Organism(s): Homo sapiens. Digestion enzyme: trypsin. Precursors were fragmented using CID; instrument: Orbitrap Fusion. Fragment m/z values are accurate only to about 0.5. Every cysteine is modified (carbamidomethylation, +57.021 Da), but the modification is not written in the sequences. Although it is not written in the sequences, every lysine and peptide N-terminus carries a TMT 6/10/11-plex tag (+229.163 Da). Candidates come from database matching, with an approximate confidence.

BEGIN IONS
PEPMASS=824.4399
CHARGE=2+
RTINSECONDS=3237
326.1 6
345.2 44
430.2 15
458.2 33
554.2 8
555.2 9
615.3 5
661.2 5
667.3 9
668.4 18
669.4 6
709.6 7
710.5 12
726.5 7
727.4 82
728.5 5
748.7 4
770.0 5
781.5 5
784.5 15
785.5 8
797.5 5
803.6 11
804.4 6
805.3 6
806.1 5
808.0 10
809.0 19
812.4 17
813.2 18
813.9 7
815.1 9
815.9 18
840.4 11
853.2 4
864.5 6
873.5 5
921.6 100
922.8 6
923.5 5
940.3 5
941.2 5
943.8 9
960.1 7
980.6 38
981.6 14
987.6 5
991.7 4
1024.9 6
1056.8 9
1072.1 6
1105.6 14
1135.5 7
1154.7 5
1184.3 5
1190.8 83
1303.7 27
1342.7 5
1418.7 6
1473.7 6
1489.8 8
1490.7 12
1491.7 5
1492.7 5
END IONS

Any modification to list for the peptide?
No, none.

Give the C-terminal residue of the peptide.
Arginine, i.e. R.

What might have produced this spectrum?
DLPGDLFNQLMR
How sure: 0.99

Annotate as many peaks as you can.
[(921.6, "y7"), (1190.8, "y10"), (727.4, "b5"), (345.2, "b1"), (458.2, "b2"), (1303.7, "y11"), (812.4, "a6"), (430.2, "a2"), (840.4, "b6"), (555.2, "b3"), (1473.7, "b11"), (922.8, "y7 13C"), (987.6, "b7"), (728.5, "b5 13C"), (1342.7, "b10"), (661.2, "y5")]

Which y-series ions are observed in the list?
y5, y7, y10 and y11.

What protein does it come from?
Trafficking protein particle complex subunit 13 (TRAPPC13, A5PLN9), residues 36 to 47.

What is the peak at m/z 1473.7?
The ion b11 accounts for m/z 1473.7: the first 11 residues (DLPGDLFNQLM), charge 1+.